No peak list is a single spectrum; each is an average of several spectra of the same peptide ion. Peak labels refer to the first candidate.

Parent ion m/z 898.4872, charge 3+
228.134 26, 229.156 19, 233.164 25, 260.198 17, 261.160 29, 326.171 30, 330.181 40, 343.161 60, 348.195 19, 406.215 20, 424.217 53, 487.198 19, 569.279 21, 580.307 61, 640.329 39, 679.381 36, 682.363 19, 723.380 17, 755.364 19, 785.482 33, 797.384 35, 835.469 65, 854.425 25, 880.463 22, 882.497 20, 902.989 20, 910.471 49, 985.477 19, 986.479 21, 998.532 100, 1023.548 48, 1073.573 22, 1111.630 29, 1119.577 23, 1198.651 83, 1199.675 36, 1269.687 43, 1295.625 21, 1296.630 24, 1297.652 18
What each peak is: 406.215: y3+ +MQK; 569.279: y4+ +Y; 682.363: y5+ +I; 797.384: y6+ +D; 910.471: y7+ +L; 1023.548: y8+ +L; 1119.577: b10+; 326.171: internal PID
Peptide call: AKEIIFNSDTPIDLILLDIYMQK - fairly confident, 90%
Modified residues: none; Elemental formula: C124H201N27O37S; Calculated monoisotopic mass: 2692.4397 Da; Matched intensity: 19%; Cleavages seen: 7 of 22

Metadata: The sample analysed here came from Escherichia coli. Fragmentation mode: HCD.